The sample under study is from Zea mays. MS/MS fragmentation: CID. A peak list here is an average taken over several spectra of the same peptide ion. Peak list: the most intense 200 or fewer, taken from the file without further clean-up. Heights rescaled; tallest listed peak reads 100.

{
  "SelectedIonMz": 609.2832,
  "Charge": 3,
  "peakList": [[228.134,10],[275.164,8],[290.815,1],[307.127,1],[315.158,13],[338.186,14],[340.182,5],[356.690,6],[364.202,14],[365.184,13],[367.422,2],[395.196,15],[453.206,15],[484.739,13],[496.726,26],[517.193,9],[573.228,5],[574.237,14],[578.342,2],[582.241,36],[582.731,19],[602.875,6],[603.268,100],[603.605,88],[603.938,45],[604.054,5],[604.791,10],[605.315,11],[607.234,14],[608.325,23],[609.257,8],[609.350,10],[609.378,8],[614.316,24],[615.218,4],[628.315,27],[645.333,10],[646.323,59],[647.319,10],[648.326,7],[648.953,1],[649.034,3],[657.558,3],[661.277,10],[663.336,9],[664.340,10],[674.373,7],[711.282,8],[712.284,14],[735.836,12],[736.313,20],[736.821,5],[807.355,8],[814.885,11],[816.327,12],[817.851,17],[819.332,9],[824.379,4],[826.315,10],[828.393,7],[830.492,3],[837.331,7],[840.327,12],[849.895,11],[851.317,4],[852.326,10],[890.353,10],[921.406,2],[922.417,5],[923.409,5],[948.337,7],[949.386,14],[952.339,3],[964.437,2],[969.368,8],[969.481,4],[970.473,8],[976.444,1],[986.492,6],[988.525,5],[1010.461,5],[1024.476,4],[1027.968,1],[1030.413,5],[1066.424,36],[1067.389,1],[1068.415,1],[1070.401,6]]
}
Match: QPRPPSPPEEEEDYR
Estimated probability: 0.99
PTMs: none | Formula: C78H116N22O29 | Monoisotopic mass: 1824.8279 Da | Matched intensity: 53% | Cleavages seen: 8 of 14
Annotated peaks:
mz,ion
603.268,parent-H2O³⁺
603.605,parent-H2O³⁺+i
646.323,b6-NH3
603.938,parent-H2O³⁺+2i
582.241,y4
1066.424,y8
736.313,b13-NH3²⁺
817.851,b14-NH3²⁺
453.206,y3
364.202,b3-H2O
338.186,y2
365.184,b3-NH3
484.739,b9-H2O²⁺
840.327,y6
735.836,b13-H2O²⁺
647.319,b6-NH3+i
645.333,b6-H2O
663.336,b6
711.282,y5
969.368,y7
648.326,b6-NH3+2i
986.492,b9
736.821,b13-NH3²⁺+i
573.228,y9-H2O²⁺
969.481,b9-NH3
952.339,y7-NH3